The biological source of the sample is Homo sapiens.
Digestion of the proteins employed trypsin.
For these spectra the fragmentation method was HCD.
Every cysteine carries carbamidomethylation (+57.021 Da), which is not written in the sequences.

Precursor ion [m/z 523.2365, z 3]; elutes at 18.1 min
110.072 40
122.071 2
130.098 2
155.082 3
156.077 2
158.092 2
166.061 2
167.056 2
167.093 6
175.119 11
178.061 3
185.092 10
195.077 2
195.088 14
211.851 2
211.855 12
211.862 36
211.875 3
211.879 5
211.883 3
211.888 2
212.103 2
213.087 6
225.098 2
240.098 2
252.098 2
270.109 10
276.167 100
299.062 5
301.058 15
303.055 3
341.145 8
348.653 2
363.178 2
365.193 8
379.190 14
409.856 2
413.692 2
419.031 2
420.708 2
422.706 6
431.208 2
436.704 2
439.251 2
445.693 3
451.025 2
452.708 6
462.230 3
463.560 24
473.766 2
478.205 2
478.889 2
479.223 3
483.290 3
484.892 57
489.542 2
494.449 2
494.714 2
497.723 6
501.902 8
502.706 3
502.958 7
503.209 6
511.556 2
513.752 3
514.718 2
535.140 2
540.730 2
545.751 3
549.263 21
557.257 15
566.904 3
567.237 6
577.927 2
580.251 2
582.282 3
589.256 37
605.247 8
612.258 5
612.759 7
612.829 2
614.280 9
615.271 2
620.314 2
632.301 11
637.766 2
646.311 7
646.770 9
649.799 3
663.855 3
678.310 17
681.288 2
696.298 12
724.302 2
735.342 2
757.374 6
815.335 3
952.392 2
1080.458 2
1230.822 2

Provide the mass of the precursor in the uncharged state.
1566.688 Da [(m/z − 1.00728) × 3].

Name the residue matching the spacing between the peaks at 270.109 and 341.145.
Taking the difference yields 71.036, in agreement with alanine (A), residue mass 71.037.

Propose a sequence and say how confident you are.
DPGAHSLGHM[Oxidation]SADTR
ID confidence: firm, 99%

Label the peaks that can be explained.
175.119 y1; 276.167 y2; 462.230 y4; 549.263 y5; 696.298 y6; 348.653 y6(2+); 445.693 y8(2+); 545.751 y10(2+); 614.280 y11(2+); 649.799 y12(2+); 484.892 y14(3+); 213.087 b2; 270.109 b3; 341.145 b4; 478.205 b5; 735.342 b8; 436.704 b9(2+); 589.256 b12(2+); 646.770 b13(2+); 158.092 y1-NH3; 632.301 y6-CH4SO; 413.692 y8-CH4SO(2+); 513.752 y10-CH4SO(2+); 582.282 y11-CH4SO(2+); 195.077 b2-H2O; 252.098 b3-H2O; 580.251 b12-H2O(2+); 637.766 b13-H2O(2+); 185.092 a2; 501.902 parent-CH4SO(3+); 155.082 PG internal; 167.093 GH-CO internal; 195.088 GH internal; 225.098 HS internal; 363.178 PGAH internal; 110.072 immonium H